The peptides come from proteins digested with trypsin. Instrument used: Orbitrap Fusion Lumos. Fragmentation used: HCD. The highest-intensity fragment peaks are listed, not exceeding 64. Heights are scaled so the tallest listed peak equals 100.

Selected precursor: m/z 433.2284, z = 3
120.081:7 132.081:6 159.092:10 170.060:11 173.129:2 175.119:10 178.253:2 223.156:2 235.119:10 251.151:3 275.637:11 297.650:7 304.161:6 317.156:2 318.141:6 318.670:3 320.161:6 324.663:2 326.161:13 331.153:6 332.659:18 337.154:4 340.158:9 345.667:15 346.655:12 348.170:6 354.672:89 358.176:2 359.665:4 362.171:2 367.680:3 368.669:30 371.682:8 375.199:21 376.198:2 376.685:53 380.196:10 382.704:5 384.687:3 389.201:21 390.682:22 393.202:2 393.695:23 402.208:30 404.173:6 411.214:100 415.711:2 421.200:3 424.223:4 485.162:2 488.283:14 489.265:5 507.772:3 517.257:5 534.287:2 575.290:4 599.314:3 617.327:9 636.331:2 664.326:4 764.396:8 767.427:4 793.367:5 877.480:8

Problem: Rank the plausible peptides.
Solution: WPHLFELAER
Est. probability: 0.99

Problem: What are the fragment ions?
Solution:
ion	m/z
imm(F)	120.081
imm(W)	159.092
y1	175.119
y2	304.161
y3-17	358.176
y3	375.199
y6(2+)	382.704
a3	393.202
b3	421.200
y4	488.283
y8(2+)	507.772
b4	534.287
y5-18	599.314
y5	617.327
y6	764.396
y7	877.480